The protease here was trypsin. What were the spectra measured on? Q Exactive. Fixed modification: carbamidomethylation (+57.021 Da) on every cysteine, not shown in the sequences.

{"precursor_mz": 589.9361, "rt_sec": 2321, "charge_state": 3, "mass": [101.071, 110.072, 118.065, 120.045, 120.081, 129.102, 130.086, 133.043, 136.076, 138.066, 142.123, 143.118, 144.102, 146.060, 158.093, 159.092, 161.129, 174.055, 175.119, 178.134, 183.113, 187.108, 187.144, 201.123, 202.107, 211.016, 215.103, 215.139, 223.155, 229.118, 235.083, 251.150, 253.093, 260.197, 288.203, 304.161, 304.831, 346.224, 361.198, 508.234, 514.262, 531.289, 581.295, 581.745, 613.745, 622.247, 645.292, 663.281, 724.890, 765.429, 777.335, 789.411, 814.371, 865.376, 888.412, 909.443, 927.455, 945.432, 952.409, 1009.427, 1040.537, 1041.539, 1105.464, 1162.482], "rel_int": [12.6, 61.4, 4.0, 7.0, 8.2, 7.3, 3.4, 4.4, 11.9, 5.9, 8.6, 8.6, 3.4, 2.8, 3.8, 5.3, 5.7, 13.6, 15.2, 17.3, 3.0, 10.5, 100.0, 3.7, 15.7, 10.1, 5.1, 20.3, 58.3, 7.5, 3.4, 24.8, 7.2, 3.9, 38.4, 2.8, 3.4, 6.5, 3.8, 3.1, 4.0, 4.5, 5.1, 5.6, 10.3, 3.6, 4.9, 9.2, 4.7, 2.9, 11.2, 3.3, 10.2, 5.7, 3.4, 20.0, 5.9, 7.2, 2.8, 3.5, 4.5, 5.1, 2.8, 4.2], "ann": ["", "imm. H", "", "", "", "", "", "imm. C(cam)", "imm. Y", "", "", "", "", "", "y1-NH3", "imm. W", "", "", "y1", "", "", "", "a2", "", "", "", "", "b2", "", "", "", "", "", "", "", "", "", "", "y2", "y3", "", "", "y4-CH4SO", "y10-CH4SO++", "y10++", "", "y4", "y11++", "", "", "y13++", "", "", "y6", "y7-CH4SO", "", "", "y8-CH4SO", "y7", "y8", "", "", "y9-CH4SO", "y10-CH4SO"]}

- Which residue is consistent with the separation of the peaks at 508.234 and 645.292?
  For a gap of 137.058, the match is histidine (H), with residue mass 137.059.

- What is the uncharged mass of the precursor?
  It is 1766.786 Da, since (m/z − 1.00728) × 3 gives that value.

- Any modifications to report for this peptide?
  Yes, this peptide carries oxidation on M13.

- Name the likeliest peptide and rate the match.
  1) TILDVGCGSGYHM(ox)WR - 0.99

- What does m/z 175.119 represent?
  The ion y1 gives the peak at m/z 175.119; it corresponds to the last residue (R), charge 1+.

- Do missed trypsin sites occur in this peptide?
  There are none.

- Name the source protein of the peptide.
  tRNA U34 carboxymethyltransferase (cmoB, Q8XCH5), residues 125 to 139.